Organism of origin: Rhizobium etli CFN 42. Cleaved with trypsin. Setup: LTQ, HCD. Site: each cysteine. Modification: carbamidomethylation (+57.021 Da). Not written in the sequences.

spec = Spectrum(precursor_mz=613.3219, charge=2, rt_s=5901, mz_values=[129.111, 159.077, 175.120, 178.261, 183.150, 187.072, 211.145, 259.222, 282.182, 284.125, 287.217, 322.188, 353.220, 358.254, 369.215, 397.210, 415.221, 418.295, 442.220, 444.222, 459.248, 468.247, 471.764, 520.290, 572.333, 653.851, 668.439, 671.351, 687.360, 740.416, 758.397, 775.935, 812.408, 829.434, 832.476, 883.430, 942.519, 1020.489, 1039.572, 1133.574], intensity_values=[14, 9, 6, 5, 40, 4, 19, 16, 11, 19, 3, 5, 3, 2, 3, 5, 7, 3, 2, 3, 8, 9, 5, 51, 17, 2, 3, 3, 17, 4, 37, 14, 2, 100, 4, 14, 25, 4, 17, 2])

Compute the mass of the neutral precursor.
It comes to 1224.629 Da, via (m/z − 1.00728) × 2.

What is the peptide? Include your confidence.
1. DAPIAADIHFR (0.99)

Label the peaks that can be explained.
159.077 (a2), 175.120 (y1), 183.150 (int PI-CO), 187.072 (b2), 211.145 (int PI), 282.182 (int API), 284.125 (b3), 322.188 (y2), 353.220 (int APIA), 369.215 (a4), 397.210 (b4), 415.221 (y7++), 442.220 (y3-NH3), 459.248 (y3), 468.247 (b5), 471.764 (y8++), 520.290 (y9++), 572.333 (y4), 687.360 (y5), 758.397 (y6), 812.408 (y7-NH3), 829.434 (y7), 942.519 (y8), 1039.572 (y9)

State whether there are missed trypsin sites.
No.

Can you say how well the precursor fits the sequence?
Computed m/z 613.3198, giving +3.4 ppm error.

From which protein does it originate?
D-galactose-1-dehydrogenase protein (gal, Q2KA75), residues 199 to 209.

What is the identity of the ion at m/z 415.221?
What appears at m/z 415.221 is y7++, namely the last 7 residues (AADIHFR), charge 2+.